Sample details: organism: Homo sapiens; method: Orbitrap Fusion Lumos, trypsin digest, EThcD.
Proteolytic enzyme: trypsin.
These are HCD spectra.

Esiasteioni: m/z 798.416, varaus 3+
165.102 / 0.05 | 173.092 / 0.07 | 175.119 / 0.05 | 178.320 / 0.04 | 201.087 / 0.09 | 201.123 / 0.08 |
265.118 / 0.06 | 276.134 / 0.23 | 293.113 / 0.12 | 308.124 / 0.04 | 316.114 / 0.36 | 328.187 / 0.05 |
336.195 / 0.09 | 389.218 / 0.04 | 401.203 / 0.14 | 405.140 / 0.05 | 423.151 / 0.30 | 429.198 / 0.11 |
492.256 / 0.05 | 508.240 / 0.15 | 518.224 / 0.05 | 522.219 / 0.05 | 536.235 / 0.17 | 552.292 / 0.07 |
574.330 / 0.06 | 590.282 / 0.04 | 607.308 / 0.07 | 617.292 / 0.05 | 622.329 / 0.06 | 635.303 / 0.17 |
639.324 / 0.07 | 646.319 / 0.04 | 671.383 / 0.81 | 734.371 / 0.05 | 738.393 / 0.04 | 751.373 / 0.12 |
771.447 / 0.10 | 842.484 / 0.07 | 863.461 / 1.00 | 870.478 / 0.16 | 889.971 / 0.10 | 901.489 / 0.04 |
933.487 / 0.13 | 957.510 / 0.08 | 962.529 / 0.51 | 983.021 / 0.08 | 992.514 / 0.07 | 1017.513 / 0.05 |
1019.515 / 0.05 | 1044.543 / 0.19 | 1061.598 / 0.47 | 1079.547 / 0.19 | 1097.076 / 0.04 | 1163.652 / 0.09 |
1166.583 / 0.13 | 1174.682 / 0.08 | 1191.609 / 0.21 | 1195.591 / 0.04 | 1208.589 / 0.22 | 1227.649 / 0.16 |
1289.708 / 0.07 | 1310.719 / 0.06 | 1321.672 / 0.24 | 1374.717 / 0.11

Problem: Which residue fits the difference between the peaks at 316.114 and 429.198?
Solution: The residue mass of leucine or isoleucine (L/I) is 113.084, which matches the gap of 113.084.

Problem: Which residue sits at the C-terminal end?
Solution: Arginine, R.

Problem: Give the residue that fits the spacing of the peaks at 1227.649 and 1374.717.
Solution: Difference 147.068, in line with phenylalanine (F) (residue mass 147.068).

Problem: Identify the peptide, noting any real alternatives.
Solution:
* AEDIVSPGHIFPLM(+15.99)AQPGGTLAR 0.99

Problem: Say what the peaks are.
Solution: 175.119 = y(1), 574.330 = y(6), 671.383 = y(7), 336.195 = y(7) 2+, 870.478 = y(9), 1017.513 = y(10), 1227.649 = y(12), 1374.717 = y(13), 889.971 = y(17) 2+, 933.487 = y(18) 2+, 983.021 = y(19) 2+, 1097.076 = y(21) 2+, 201.087 = b(2), 316.114 = b(3), 429.198 = b(4), 1019.515 = b(10), 1166.583 = b(11), 1163.652 = y(12)-CH4SO, 1310.719 = y(13)-CH4SO, 901.489 = y(18)-CH4SO 2+, 173.092 = a(2), 401.203 = a(4), 328.187 = int. DIV, 552.292 = int. PGHIF
Likely also present: SGYDIVVPSNSFLAK (2+, m/z 798.92): 308.124 = b(3), 423.151 = b(4), 536.235 = b(5), 635.303 = b(6), 734.371 = b(7), 863.461 = y(8), 962.529 = y(9), 1061.598 = y(10), 1174.682 = y(11), 1289.708 = y(12)